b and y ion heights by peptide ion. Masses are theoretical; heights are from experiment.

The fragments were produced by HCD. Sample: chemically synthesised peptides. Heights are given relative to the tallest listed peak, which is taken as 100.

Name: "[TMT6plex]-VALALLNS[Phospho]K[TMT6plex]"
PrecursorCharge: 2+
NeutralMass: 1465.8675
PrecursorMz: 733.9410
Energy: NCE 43
mz_array: [400.276, 584.397, 329.239, 513.360, 376.276, 697.481, 810.565, 924.608]
intensity_array: [100.0, 83.0, 82.0, 73.0, 52.0, 46.0, 15.0, 5.0]
annotation: ["b2", "b4", "b1", "b3", "y1", "b5", "b6", "b7"]

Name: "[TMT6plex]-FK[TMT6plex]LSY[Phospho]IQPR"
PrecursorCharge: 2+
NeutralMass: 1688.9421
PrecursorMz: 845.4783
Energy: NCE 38
mz_array: [272.172, 709.896, 734.497, 589.325, 175.119, 645.867, 1418.785, 956.460, 377.239, 1515.838, 467.810, 843.376, 847.581, 934.613, 400.230, 1290.726, 513.314, 657.363, 758.422, 1177.642, 1313.718]
intensity_array: [100.0, 57.0, 46.0, 43.0, 42.0, 38.0, 32.0, 29.0, 27.0, 26.0, 24.0, 23.0, 21.0, 18.0, 16.0, 14.0, 13.0, 13.0, 13.0, 13.0, 11.0]
annotation: ["y2", "b7²⁺", "b2", "b5²⁺", "y1", "b6²⁺", "b7", "y7", "b1", "b8", "b4²⁺", "y6", "b3", "b4", "y3", "b6", "y4", "y8²⁺", "b8²⁺", "b5", "y8"]

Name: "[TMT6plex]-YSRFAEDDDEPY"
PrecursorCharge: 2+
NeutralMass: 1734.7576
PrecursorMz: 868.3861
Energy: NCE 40
mz_array: [279.134, 664.801, 607.288, 549.775, 393.234, 1328.596, 492.261, 1098.542, 182.081, 480.266, 1213.569, 636.367, 729.323, 983.515, 783.435, 854.472]
intensity_array: [100.0, 56.0, 41.0, 36.0, 21.0, 16.0, 12.0, 11.0, 10.0, 10.0, 10.0, 8.0, 4.0, 4.0, 1.0, 1.0]
annotation: ["y2", "b9²⁺", "b8²⁺", "b7²⁺", "b1", "b9", "b6²⁺", "b7", "y1", "b2", "b8", "b3", "b10²⁺", "b6", "b4", "b5"]

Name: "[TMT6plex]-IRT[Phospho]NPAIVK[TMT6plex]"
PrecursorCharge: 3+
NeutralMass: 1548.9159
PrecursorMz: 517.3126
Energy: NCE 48
mz_array: [376.276, 475.344, 250.181, 588.428, 343.254, 659.465, 756.518, 340.688, 499.355, 397.710, 446.236, 481.755, 870.561, 378.763]
intensity_array: [100.0, 83.0, 39.0, 34.0, 26.0, 14.0, 11.0, 9.0, 8.0, 5.0, 4.0, 4.0, 2.0, 1.0]
annotation: ["y1", "y2", "b2²⁺", "y3", "b1", "y4", "y5", "b3²⁺", "b2", "b4²⁺", "b5²⁺", "b6²⁺", "y6", "y5²⁺"]

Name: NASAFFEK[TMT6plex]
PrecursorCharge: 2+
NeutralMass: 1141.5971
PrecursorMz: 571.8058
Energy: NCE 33
mz_array: [652.387, 505.318, 799.455, 376.276, 186.087, 870.492, 957.524, 273.119, 344.156, 491.225, 400.231]
intensity_array: [100.0, 79.0, 71.0, 66.0, 63.0, 31.0, 23.0, 13.0, 7.0, 5.0, 3.0]
annotation: ["y3", "y2", "y4", "y1", "b2", "y5", "y6", "b3", "b4", "b5", "y4²⁺"]

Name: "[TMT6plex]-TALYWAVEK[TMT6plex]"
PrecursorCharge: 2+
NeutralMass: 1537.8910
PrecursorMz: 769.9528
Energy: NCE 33
mz_array: [515.339, 678.402, 861.503, 402.255, 675.424, 1024.567, 376.276, 505.318, 935.519, 864.482, 604.387, 331.218, 1034.587, 1208.688, 1137.651, 1163.630]
intensity_array: [100.0, 84.0, 75.0, 70.0, 70.0, 61.0, 60.0, 50.0, 48.0, 46.0, 45.0, 39.0, 30.0, 25.0, 23.0, 23.0]
annotation: ["b3", "b4", "y5", "b2", "y4", "y6", "y1", "y2", "b6", "b5", "y3", "b1", "b7", "y8", "y7", "b8"]